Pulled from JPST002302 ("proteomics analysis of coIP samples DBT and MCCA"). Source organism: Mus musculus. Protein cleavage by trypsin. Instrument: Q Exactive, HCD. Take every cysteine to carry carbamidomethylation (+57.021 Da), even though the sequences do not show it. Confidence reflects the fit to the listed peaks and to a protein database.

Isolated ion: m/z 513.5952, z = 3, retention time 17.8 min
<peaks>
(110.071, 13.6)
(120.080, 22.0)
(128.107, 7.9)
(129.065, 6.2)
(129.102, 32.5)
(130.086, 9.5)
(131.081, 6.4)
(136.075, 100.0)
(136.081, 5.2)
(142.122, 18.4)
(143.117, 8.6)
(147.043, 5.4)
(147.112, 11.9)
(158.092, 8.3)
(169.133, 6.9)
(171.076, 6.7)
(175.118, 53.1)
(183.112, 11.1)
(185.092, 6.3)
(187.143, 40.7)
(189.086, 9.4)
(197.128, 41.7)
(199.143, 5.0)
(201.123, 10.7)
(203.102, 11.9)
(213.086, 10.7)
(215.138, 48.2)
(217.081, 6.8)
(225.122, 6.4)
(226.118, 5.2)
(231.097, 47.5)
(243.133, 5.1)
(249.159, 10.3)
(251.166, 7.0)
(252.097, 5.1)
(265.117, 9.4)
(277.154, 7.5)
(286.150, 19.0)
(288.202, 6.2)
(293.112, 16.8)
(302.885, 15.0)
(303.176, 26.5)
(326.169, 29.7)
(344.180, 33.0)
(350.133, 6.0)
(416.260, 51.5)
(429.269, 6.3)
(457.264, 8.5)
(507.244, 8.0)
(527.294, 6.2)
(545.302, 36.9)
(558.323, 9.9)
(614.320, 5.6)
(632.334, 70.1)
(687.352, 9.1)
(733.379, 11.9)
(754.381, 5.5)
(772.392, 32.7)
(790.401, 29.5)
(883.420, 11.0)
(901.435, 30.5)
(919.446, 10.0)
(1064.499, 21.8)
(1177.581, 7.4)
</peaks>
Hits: {"ITEIYEGTSEIQR": "secure"}
Modifications: none
Elemental formula: C66H107N17O25
Bond coverage: 11 of 12
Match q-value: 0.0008
Protein match: Short-chain specific acyl-CoA dehydrogenase, mitochondrial (Acads, Q07417)
Organism: Mus musculus
Neutral mass: 1537.764 Da
Order taken from the database: I1-T2
Ions assigned:
| m/z | ion |
|---|---|
| 136.075 | immonium Y |
| 158.092 | y1-NH3 |
| 171.076 | internal TS-H2O |
| 175.118 | y1 |
| 187.143 | a2 |
| 189.086 | internal TS |
| 197.128 | b2-H2O |
| 203.102 | internal TE-CO |
| 213.086 | internal TE-H2O |
| 215.138 | b2 |
| 217.081 | internal SE |
| 225.122 | internal EI-H2O |
| 231.097 | internal TE |
| 243.133 | internal EI |
| 249.159 | internal IY-CO |
| 265.117 | internal YE-CO |
| 277.154 | internal IY |
| 286.150 | y2-NH3 |
| 293.112 | internal YE |
| 303.176 | y2 |
| 326.169 | b3-H2O |
| 344.180 | b3 |
| 350.133 | internal YEG |
| 416.260 | y3 |
| 429.269 | a4 |
| 457.264 | b4 |
| 507.244 | internal TEIY |
| 527.294 | y4-H2O |
| 545.302 | y4 |
| 614.320 | y5-H2O |
| 632.334 | y5 |
| 733.379 | y6 |
| 772.392 | y7-H2O |
| 790.401 | y7 |
| 901.435 | y8-H2O |
| 919.446 | y8 |
| 1064.499 | y9-H2O |
| 1177.581 | y10-H2O |